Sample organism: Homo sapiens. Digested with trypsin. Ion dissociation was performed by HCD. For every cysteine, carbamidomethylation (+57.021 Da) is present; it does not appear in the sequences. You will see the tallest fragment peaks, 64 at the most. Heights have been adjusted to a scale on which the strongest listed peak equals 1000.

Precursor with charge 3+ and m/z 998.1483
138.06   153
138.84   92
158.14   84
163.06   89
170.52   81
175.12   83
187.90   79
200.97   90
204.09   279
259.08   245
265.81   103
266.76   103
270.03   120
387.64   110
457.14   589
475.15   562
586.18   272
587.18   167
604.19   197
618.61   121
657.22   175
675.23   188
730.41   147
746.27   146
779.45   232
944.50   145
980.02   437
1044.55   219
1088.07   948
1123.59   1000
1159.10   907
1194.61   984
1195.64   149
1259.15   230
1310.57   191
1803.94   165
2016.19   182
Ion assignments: y(1)+ (175.12); y(13)++ (779.45); y(16)++ (944.50); y(17)++ (980.02); y(18)++ (1044.55); y(19)++ (1088.07); y(20)++ (1123.59); y(21)++ (1159.10); y(22)++ (1194.61); y(23)++ (1259.15)
Call: QMDTEAAASEASQDVTYAQLHSLTLRR [probable]
Elemental formula: C124H202N38O46S | Calculated mass: 2991.4356 Da | Mass error: -4.2 ppm | Share of listed intensity explained: 52% | Backbone bonds with an ion: 10 of 26 | Protein match: Leukocyte immunoglobulin-like receptor subfamily B member 3 (LILRB3, O75022) | Precursor neutral mass: 2991.423 Da